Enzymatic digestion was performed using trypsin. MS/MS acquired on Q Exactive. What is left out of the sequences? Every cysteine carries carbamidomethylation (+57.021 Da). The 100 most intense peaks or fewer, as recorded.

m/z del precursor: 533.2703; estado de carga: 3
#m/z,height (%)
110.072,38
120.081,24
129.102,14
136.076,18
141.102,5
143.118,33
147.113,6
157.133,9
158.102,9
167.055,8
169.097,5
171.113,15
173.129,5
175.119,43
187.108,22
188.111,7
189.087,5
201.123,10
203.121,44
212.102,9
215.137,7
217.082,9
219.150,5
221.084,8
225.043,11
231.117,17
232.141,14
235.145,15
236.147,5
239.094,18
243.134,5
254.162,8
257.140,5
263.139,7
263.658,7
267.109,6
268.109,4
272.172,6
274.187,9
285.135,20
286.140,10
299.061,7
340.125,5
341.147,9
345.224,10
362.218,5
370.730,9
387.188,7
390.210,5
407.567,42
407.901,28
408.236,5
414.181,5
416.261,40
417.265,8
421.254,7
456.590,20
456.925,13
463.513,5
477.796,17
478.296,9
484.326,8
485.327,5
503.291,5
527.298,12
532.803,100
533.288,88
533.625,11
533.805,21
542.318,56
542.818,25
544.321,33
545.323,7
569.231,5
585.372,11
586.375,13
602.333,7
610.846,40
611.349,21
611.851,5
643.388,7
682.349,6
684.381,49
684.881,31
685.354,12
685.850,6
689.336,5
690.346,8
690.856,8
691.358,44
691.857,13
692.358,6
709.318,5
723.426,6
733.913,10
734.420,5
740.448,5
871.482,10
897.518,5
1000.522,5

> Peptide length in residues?
It has 16 residues.

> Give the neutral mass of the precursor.
1596.789 Da, from (m/z − 1.00728) × 3.

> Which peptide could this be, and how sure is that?
GLDTPNEGGNVQAIGR
Estimated confidence: near certain
Could also be: n/a

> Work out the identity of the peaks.
- a2, 143.12
- b2, 171.11
- y1, 175.12
- y2, 232.14
- internal PNE, 341.15
- y3, 345.22
- b4, 387.19
- y4, 416.26
- y4 13C, 417.27
- y5-NH3, 527.30
- y5, 544.32
- y5 13C, 545.32
- internal PNEGGN, 569.23
- y6, 643.39
- b7-H2O, 709.32
- y9, 871.48
- y10, 1000.52

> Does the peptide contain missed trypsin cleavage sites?
Zero.